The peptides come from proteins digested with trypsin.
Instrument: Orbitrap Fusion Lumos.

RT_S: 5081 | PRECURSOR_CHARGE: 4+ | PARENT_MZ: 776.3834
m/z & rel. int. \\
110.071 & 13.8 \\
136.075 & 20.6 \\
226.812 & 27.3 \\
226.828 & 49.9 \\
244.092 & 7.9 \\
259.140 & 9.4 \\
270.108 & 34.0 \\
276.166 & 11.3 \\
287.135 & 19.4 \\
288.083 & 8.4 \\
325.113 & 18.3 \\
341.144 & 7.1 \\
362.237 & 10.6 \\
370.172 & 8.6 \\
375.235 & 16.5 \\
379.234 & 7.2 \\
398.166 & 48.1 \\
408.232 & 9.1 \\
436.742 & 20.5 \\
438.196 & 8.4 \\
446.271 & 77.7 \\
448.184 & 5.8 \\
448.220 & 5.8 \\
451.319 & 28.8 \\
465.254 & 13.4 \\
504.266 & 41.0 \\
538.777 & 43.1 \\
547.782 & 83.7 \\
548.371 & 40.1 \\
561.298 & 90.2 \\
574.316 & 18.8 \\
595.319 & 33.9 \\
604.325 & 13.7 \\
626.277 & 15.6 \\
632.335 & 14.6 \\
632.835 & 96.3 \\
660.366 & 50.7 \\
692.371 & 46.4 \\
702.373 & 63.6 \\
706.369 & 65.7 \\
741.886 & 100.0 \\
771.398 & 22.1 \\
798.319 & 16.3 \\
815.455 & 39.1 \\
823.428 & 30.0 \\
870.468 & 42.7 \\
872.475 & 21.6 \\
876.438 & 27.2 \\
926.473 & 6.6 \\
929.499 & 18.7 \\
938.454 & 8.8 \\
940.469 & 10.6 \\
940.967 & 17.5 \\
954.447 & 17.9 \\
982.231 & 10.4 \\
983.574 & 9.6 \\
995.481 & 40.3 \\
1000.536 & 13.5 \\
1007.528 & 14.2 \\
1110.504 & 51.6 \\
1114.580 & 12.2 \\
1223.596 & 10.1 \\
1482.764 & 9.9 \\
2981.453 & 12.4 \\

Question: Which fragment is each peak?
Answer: [(276.166, "y2"), (375.235, "y3"), (446.271, "y4"), (561.298, "y5"), (660.366, "y6"), (823.428, "y7"), (938.454, "y8"), (995.481, "y9"), (1110.504, "y10"), (1223.596, "y11"), (771.398, "b4"), (870.468, "b5"), (1007.528, "b6"), (504.266, "b6²⁺"), (547.782, "b7²⁺"), (604.325, "b8²⁺"), (632.835, "b9²⁺"), (706.369, "b10²⁺"), (1482.764, "b11"), (741.886, "b11²⁺"), (876.438, "b14²⁺"), (940.469, "b15²⁺"), (259.140, "y2-NH3"), (538.777, "b7-H2O²⁺"), (595.319, "b8-H2O²⁺"), (244.092, "internal-DQ"), (270.108, "internal-PGD"), (288.083, "internal-DGD"), (341.144, "internal-APGD"), (398.166, "internal-PGDQ"), (626.277, "internal-PGDQLD"), (110.071, "immonium H"), (136.075, "immonium Y"), (940.967, "b15²⁺ iso1")]

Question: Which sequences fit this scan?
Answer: [TMTpro]-FDGFVHSIGFAPGDQLDGDYVN[Deamidated]AVTR [0.99]

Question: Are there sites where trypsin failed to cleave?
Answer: No missed cleavages.

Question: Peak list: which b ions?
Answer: b4, b5, b6, b7, b8, b9, b10, b11, b14 and b15.